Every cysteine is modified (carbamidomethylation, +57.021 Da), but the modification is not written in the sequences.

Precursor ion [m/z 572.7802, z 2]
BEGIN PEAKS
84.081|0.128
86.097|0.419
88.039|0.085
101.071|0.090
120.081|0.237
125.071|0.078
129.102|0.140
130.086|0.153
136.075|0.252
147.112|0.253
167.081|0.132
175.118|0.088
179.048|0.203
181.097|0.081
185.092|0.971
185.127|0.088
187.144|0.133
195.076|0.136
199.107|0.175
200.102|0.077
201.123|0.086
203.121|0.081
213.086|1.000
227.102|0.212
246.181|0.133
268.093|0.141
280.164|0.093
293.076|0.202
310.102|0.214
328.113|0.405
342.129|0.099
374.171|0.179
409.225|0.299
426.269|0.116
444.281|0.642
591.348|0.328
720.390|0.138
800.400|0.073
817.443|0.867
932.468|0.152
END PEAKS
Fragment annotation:
84.081,immonium K-NH3
88.039,a1+
120.081,immonium F
129.102,y1-H2O+
130.086,y1-NH3+
147.112,y1+
181.097,int PT-H2O
185.092,a2+
195.076,b2-H2O+
199.107,int PT
201.123,int TV
213.086,b2+
227.102,int PE
246.181,y2+
310.102,b3-H2O+
328.113,b3+
342.129,int DPE
374.171,int PEF
409.225,y7++
426.269,y4-H2O+
444.281,y4+
591.348,y5+
720.390,y6+
817.443,y7+
932.468,y8+
Proposed peptides:
  DPDPEFPTVK (high, 99%)
Mods: none | Calculated monoisotopic mass: 1143.5448 Da | Precursor mass error: +0.9 ppm | Intensity explained: 77% | Cleavages seen: 7 of 9 | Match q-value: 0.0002 | Protein: Phosphopentomutase (PGM2, Q96G03) | Residues: 283-292 | Organism: Homo sapiens | Residues whose order the peaks leave open: D1-P2, P7-T8

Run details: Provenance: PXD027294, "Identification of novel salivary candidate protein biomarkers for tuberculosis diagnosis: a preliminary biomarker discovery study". This one is from Homo sapiens. The sample: material: saliva. Protease for the digest: trypsin. Setup: Q Exactive, HCD.